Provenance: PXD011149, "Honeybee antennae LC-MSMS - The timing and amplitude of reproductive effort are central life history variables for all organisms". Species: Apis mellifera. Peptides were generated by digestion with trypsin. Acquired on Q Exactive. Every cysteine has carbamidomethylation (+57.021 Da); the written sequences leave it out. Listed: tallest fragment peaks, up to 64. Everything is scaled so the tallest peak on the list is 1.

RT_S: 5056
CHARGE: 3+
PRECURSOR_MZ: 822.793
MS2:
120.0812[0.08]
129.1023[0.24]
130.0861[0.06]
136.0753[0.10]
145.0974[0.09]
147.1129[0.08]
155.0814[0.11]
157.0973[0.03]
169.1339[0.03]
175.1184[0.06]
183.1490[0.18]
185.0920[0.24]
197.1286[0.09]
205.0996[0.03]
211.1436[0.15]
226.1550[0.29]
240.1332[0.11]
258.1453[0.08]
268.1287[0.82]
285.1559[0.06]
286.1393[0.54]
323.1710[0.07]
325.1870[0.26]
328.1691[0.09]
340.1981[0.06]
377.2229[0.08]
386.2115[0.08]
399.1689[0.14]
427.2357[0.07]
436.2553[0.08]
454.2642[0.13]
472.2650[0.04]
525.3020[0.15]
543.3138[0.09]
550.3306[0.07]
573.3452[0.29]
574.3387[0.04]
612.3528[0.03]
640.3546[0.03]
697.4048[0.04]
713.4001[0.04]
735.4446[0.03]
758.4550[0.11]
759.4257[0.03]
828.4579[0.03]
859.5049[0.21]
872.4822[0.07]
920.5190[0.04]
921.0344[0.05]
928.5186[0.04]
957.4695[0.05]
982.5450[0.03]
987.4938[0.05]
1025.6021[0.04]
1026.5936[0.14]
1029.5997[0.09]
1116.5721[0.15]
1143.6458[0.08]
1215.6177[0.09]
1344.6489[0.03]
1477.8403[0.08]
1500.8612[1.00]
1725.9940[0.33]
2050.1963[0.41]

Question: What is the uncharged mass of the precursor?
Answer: Multiplying (m/z − 1.00728) by 3 gives a neutral mass of 2465.357 Da.

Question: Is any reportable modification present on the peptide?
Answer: Yes, the peptide has acetylation on the N-terminus.

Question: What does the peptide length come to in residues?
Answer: The peptide is 23 residues long.

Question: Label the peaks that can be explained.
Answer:
147.11	y1
377.22	y3
573.35	y5
758.46	y7
859.50	y8
1029.60	y10
1143.65	y11
1500.86	y14
1725.99	y16
920.52	y17(2+)
2050.20	y19
1025.60	y19(2+)
185.09	b2
286.14	b3
129.10	y1-H2O
130.09	y1-NH3
268.13	b3-H2O
399.17	b4-H2O
157.10	a2
258.15	a3
169.13	internal PV-CO
183.15	internal PI-CO
197.13	internal PV
211.14	internal PI
226.16	internal PK
285.16	internal LNG
325.19	internal PIN
328.17	internal PVM
340.20	internal NPK
427.24	internal PVMV
550.33	internal PINPK
697.40	internal PKPFLN
120.08	imm F

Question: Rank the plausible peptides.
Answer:
1. (ac)-AATMPINPKPFLNGLTGKPVMVK | near certain

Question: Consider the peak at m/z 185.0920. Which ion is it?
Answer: m/z 185.0920 = b2; the first 2 residues (AA), charge 1+.

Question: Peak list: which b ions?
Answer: b2 and b3.

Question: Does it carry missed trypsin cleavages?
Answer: None were missed.

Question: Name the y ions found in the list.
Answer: y1, y3, y5, y7, y8, y10, y11, y14, y16, y17 and y19.